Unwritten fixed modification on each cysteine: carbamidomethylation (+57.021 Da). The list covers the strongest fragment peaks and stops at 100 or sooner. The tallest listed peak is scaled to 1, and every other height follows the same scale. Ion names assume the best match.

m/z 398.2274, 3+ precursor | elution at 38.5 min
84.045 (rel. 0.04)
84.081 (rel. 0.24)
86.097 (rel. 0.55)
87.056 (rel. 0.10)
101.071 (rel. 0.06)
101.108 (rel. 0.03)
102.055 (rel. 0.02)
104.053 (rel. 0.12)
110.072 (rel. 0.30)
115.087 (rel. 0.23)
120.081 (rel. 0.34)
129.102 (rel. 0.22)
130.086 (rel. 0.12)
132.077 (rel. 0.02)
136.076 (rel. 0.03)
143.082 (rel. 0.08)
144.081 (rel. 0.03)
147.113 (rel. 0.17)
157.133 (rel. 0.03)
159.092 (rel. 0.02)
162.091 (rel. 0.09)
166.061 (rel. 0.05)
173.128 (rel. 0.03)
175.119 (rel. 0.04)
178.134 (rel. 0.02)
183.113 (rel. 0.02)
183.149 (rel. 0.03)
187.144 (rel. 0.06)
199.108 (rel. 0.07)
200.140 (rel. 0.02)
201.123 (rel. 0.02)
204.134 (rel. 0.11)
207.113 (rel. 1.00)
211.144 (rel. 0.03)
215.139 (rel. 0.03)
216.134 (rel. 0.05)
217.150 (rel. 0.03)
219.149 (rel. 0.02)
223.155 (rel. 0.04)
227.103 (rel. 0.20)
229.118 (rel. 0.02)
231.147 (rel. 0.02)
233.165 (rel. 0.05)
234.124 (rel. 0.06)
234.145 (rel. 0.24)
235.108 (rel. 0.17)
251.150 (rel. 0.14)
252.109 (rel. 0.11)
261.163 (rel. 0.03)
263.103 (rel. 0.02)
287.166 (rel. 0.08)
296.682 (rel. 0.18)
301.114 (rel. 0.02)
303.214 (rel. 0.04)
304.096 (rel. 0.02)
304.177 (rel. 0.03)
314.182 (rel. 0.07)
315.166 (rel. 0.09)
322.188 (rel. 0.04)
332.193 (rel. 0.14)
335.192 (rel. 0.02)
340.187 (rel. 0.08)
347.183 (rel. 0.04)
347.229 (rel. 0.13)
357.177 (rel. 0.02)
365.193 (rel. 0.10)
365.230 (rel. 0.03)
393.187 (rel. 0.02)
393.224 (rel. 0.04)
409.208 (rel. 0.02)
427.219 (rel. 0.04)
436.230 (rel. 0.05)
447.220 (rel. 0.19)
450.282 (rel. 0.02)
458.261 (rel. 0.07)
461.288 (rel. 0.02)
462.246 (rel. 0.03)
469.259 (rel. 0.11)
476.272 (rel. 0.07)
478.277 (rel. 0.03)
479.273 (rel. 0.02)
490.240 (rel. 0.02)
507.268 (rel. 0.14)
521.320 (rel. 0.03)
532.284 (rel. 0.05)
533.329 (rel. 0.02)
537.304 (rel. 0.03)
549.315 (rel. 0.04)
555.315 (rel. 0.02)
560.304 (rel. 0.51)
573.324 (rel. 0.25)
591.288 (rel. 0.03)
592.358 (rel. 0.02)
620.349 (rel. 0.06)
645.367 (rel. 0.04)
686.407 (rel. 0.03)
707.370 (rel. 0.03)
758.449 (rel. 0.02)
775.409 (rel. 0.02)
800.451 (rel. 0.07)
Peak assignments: y1 at 147.113; y2 at 234.145; y3 at 347.229; y4 at 476.272; y5 at 573.324; y5(2+) at 287.166; y6 at 686.407; y7 at 800.451; y8(2+) at 469.259; b2 at 143.082; b4 at 393.224; b5 at 507.268; b6 at 620.349; y1-18 at 129.102; y1-17 at 130.086; y2-18 at 216.134; y4-18 at 458.261; y5-18 at 555.315; y6-17(2+) at 335.192; b5-17 at 490.240; a2 at 115.087; a4 at 365.230; a5 at 479.273; a6 at 592.358; ALH internal at 322.188; LPE internal at 340.187; LHN internal at 365.193; PEIS internal at 427.219; ALHN internal at 436.230; HNLP internal at 462.246; LHNL internal at 478.277; imm E-18 at 84.045; imm K-17 at 84.081; imm L/I at 86.097; imm N at 87.056; imm K at 101.108; imm E at 102.055; imm H at 110.072
Interpretation: AALHNLPEISK [99%]
Elemental formula: C53H89N15O16; Monoisotopic mass: 1191.6612 Da; Mass error: -0.7 ppm; Matched intensity: 45%; Backbone bonds with an ion: 9 of 10; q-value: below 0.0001; Source protein: Glycine N-methyltransferase (gnmt, A0A8P4JUS2); Protein positions: 238-248; Protein's organism: Dicentrarchus labrax

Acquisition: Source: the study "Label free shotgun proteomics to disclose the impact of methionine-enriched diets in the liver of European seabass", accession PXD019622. Taxon: Dicentrarchus labrax. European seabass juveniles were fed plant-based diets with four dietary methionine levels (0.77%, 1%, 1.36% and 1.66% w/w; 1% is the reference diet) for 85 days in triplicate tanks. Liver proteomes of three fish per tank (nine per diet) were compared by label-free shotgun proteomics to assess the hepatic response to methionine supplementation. Sample details: material: liver; time: 85 days of feeding. Protease: trypsin. These spectra were measured on Q Exactive.